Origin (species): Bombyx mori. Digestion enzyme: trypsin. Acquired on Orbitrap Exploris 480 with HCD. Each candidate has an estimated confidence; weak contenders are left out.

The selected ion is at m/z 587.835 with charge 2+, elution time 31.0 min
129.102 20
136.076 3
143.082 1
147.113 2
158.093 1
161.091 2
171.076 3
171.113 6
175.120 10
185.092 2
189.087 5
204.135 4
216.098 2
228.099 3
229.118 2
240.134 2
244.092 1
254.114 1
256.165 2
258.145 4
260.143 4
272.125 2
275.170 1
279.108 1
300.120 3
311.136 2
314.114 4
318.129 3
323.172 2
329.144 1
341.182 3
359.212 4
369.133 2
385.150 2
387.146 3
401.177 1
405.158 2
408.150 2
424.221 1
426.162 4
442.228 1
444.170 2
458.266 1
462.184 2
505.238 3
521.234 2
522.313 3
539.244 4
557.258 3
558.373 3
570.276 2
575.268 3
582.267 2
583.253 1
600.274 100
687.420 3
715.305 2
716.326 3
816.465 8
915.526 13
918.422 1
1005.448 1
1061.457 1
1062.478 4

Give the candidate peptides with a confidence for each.
1) MKVEEGVVKR: 0.99

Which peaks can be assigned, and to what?
600.274 [b5-NH3], 915.526 [y8], 175.120 [y1], 816.465 [y7], 260.143 [b2], 359.212 [b3], 687.420 [y6], 558.373 [y5], 522.313 [y9^2+], 256.165 [internal-GVV], 229.118 [internal-VE], 158.093 [y1-NH3], 458.266 [y8^2+]
Apparently also in the isolation window: LGSTTNPSNER (2+), giving 171.113 [b2], 258.145 [b3], 505.238 [y4], 918.422 [y8], 1062.478 [y10]